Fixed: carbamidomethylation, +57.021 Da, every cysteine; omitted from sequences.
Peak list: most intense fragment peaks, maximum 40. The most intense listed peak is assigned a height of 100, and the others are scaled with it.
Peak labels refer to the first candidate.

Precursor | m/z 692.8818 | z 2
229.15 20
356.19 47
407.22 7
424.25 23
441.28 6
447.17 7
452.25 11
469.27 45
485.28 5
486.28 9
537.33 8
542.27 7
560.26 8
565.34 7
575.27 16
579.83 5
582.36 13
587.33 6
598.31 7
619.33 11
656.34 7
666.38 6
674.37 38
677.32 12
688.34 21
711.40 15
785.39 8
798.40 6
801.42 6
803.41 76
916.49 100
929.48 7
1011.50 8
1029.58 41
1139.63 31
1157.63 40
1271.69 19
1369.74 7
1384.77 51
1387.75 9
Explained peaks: 229.15: y_2; 486.28: y_4; 587.33: y_5; 674.37: y_6; 803.41: y_7; 916.49: y_8; 1029.58: y_9; 1157.63: y_10; 1271.69: y_11; 356.19: b_3; 469.27: b_4; 582.36: b_5; 711.40: b_6; 785.39: y_7-H2O; 1139.63: y_10-H2O; 452.25: b_4-NH3; 565.34: b_5-NH3; 1011.50: b_9-NH3; 441.28: a_4
ID: INQLLESTEKPL - 0.99
Modifications: none | Calculated mass: 1383.7609 Da | Precursor error: -8.6 ppm | Intensity explained: 70% | Cleavages seen: 9 of 11 | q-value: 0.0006 | Specificity: one end was not made by the enzyme | Order taken from the database: E9-K10, P11-L12

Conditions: The proteins underwent trypsin digestion. Spectrometer: timsTOF Pro.